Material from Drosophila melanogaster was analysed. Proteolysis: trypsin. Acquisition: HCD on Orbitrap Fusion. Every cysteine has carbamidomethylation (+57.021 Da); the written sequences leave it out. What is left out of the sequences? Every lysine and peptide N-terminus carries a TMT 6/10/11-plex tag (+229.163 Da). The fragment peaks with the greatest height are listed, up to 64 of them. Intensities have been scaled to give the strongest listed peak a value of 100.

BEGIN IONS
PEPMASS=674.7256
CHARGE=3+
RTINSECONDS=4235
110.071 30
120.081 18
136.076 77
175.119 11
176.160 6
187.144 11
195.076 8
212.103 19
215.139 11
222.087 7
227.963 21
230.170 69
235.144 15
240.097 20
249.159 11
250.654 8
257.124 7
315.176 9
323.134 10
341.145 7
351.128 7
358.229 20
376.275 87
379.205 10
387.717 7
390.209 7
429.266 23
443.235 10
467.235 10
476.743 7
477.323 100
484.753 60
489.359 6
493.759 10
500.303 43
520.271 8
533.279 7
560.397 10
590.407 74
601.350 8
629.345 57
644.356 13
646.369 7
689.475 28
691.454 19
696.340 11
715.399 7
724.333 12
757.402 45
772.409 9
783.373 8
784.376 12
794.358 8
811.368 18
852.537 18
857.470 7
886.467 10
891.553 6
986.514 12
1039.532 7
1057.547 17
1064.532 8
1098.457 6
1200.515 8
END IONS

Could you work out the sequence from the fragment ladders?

The 3+ precursor ion, m/z 674.7256, has neutral mass 2021.155 Da.

In the y series, reading runs from the C-terminus and begins at water plus a proton (19.018):
y1 376.275: +357.257 = K(+229.16)
y2 477.323: +101.048 = T
y3 590.407: +113.084 = L/I
y4 689.475: +99.068 = V
y5 852.537: +163.062 = Y
From the last y ion to the whole peptide (MH+): 1169.63 = residues not identified by this step

The b-ion series, read from the N-terminus, with a start of 1.007 (one proton):
b1 358.229: +357.222 = Q with the terminal +229.16
b2 429.266: +71.037 = A
b3 500.303: +71.037 = A
b4 629.345: +129.042 = E
b5 757.402: +128.057 = Q
b7 986.514: +229.112 = maybe Q + T; order not shown
b8 1057.547: +71.033 = A

From b 1057.547, y 852.537 and the neutral mass: 113.09 = L/I

Partial sequence: QAAEQ{229.112}ALYVLTK. Read L as L or I.

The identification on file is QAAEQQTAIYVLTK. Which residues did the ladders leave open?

QT weighs 229.106, for the gap of 229.112.
Total: 2021.156 Da calculated, 2021.155 Da from the precursor.

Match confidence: confident
Interpreted peaks: y1 at 376.275, y2 at 477.323, y3 at 590.407, y4 at 689.475, y5 at 852.537, b1 at 358.229, b2 at 429.266, b3 at 500.303, b4 at 629.345, b5 at 757.402, b7 at 986.514, b8 at 1057.547, b8-H2O at 1039.532, a4 at 601.350, LT-CO internal at 187.144, LT internal at 215.139, QQ internal at 257.124, imm(Y) at 136.076, cleaved tag at 230.170